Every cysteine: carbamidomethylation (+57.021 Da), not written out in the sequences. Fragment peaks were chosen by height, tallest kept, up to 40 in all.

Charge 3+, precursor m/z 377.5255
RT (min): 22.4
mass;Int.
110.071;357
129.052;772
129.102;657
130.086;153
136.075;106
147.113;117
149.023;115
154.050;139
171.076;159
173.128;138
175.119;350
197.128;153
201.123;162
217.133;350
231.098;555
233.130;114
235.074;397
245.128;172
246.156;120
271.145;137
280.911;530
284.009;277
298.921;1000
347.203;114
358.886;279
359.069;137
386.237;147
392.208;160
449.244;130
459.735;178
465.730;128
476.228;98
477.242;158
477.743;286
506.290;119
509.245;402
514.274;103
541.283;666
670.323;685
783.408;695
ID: LSM(ox)LEGHTAR
Match confidence: 0.99
Formula: C46H79N15O16S
Theoretical neutral mass: 1129.5550 Da
Bond coverage: 8 of 9
Protein: Fizzy-related protein homolog (FZR1, Q9UM11)
Protein positions: 264-273
Residues whose order the peaks leave open: G6-H7
Matched peaks: 175.119 y1, 246.156 y2, 347.203 y3, 541.283 y5, 271.145 y5++, 670.323 y6, 783.408 y7, 392.208 y7++, 465.730 y8++, 509.245 y9++, 201.123 b2, 477.242 y9-CH4SO++, 173.128 a2, 110.071 immonium H

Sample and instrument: The sample originates from Homo sapiens. Protein digestion was performed with trypsin. Spectra were acquired by HCD fragmentation.